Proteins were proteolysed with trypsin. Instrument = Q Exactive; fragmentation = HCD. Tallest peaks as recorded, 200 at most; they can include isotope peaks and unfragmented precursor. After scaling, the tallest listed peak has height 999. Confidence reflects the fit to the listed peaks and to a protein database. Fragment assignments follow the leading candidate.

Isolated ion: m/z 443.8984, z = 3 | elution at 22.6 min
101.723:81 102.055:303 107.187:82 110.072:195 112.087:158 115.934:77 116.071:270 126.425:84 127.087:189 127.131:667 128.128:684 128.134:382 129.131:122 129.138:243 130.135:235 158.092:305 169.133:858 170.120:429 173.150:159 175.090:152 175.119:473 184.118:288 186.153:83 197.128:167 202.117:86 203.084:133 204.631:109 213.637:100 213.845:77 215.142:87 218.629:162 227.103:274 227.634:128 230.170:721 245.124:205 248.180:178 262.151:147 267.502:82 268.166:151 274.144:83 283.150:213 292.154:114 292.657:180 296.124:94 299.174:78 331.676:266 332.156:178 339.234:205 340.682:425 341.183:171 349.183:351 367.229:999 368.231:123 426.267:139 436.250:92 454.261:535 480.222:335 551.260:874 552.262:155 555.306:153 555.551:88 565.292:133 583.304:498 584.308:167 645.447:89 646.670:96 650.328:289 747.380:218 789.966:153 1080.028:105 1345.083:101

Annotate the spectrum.
175.119 is y_1, 262.151 is y_2, 349.183 is y_3, 480.222 is y_4, 551.260 is y_5, 650.328 is y_6, 747.380 is y_7, 367.229 is b_1, 184.118 is b_1 2+, 454.261 is b_2, 227.634 is b_2 2+, 583.304 is b_3, 292.154 is b_3 2+, 340.682 is b_4 2+, 158.092 is y_1-NH3, 245.124 is y_2-NH3, 332.156 is y_3-NH3, 436.250 is b_2-H2O, 218.629 is b_2-H2O 2+, 565.292 is b_3-H2O, 283.150 is b_3-H2O 2+, 331.676 is b_4-H2O 2+, 339.234 is a_1, 426.267 is a_2, 555.306 is a_3, 169.133 is internal-PV-CO, 175.090 is internal-AM-CO, 197.128 is internal-PV, 203.084 is internal-AM, 227.103 is internal-EP, 268.166 is internal-PVA, 102.055 is immonium E, 110.072 is immonium H, 112.087 is immonium R-NH3, 230.170 is whole tag, 127.131 is reporter ion, 128.128 is reporter ion, 128.134 is reporter ion, 129.131 is reporter ion, 129.138 is reporter ion, 130.135 is reporter ion, 341.183 is b_4 2+ iso1, 368.231 is b_1 iso1, 552.262 is y_5 iso1, 584.308 is b_3 iso1

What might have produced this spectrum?
#1 [+229.1629]-HSEPVAMSSR (almost certain)